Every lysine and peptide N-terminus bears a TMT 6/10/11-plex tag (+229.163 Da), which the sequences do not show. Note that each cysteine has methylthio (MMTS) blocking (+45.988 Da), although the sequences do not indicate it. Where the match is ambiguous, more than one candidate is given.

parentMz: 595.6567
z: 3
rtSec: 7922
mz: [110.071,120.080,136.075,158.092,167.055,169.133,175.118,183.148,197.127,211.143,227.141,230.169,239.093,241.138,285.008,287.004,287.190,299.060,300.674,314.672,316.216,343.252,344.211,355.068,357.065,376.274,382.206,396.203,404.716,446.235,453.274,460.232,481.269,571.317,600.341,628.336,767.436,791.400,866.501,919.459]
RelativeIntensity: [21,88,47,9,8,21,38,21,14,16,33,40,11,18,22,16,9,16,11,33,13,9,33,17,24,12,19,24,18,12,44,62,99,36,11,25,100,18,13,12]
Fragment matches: 175.118 y1 +R, 571.317 y5, 767.436 y7 +PV, 866.501 y8 +V, 287.190 b1 +G, 344.211 b2 +G, 481.269 b3 +H, 241.138 b3^2, 628.336 b4 +F, 314.672 b4^2, 791.400 b5 +Y, 396.203 b5^2, 919.459 b6 +Q, 460.232 b6^2, 158.092 y1-NH3, 316.216 a2, 453.274 a3, 600.341 a4, 169.133 internal VP-CO, 183.148 internal PL-CO, 197.127 internal VP, 211.143 internal PL, 110.071 imm. H, 120.080 imm. F, 136.075 imm. Y, 230.169 intact tag
Interpretation: GGHFYQVPVPLADR (0.99)
Elemental formula: C80[13C]4H126N21[15N]O21; Cleavages seen: 9 of 13; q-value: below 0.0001; Observed mass: 1783.948 Da; Order not fixed by the main ion series: P8-V9, P10-D13

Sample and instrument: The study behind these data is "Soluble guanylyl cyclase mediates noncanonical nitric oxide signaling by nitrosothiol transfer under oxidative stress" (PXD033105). The study covers Mus musculus and Rattus norvegicus. Proteins were proteolysed with trypsin. Measurements were performed with Q Exactive HF as the instrument.